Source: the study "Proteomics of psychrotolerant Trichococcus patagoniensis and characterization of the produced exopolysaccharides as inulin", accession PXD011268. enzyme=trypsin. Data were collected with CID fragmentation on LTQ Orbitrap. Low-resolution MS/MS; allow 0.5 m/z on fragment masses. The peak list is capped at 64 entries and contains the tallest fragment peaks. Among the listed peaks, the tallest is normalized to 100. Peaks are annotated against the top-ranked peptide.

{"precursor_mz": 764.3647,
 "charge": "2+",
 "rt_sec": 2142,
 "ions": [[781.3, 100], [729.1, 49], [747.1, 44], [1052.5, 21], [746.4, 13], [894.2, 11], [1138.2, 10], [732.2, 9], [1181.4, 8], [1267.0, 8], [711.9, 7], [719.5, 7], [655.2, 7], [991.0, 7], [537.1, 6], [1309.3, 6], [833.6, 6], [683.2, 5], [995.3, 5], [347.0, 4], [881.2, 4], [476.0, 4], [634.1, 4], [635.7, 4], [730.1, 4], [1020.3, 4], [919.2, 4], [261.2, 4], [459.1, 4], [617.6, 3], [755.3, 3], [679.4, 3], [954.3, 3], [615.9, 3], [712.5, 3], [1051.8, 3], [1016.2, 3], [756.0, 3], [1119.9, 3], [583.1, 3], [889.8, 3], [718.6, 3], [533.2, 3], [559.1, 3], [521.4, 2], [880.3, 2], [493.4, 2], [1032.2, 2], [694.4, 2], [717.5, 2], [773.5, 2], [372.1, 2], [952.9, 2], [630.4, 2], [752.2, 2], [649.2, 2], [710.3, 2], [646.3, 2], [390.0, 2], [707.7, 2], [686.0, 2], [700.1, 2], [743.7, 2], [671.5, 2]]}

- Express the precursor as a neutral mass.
  With 1.00728 as the proton mass, (m/z − 1.00728) × 2 = 1526.715 Da.

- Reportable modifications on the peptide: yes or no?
  Yes, report oxidation on M2.

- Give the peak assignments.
  y3 at 390.0 | y4 at 537.1 | y6 at 781.3 | y7 at 894.2 | y8 at 995.3 | y9 at 1052.5 | y10 at 1181.4 | y11++ at 655.2 | b3 at 347.0 | b4 at 476.0 | b5 at 533.2 | b6 at 634.1 | b7 at 747.1 | b10 at 1138.2 | y3-H2O at 372.1 | b4-NH3 at 459.1 | b6-H2O at 615.9 | y12++ or b7-H2O at 729.1 | precursor-H2O++ at 755.3

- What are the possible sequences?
  1. AM[+15.9949]QEGTIPFFENK (prob. 99%)

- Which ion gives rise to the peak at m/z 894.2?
  The m/z 894.2 peak is y7, meaning the last 7 residues (IPFFENK), charge 1+.

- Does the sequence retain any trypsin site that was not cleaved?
  No missed cleavages.

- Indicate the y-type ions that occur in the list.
  y3, y4, y6, y7, y8, y9, y10 and y11.

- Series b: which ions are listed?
  b3, b4, b5, b6, b7 and b10.